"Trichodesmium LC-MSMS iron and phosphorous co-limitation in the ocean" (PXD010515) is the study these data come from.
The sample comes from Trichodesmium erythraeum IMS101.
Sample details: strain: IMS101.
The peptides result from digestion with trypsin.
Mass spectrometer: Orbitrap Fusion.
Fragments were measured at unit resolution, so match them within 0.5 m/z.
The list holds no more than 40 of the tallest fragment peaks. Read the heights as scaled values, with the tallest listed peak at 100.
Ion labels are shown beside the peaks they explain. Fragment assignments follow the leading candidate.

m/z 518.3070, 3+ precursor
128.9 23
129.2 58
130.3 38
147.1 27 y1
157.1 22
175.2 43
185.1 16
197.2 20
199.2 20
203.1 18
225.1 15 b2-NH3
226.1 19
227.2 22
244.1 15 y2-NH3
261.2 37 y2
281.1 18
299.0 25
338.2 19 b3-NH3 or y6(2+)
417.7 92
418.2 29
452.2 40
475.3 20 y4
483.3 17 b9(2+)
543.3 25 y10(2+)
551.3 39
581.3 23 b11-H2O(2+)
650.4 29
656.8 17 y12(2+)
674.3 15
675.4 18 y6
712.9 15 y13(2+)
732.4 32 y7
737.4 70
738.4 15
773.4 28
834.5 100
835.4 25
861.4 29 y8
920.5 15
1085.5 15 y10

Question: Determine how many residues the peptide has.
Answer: Residues: 14.

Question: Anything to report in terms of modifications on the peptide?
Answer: No, none to report.

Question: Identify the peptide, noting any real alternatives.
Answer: KLLLSHEGSITLNK
Certainty: 99%

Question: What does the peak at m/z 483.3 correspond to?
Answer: The signal at m/z 483.3 is annotated b9(2+): the first 9 residues (KLLLSHEGS), charge 2+.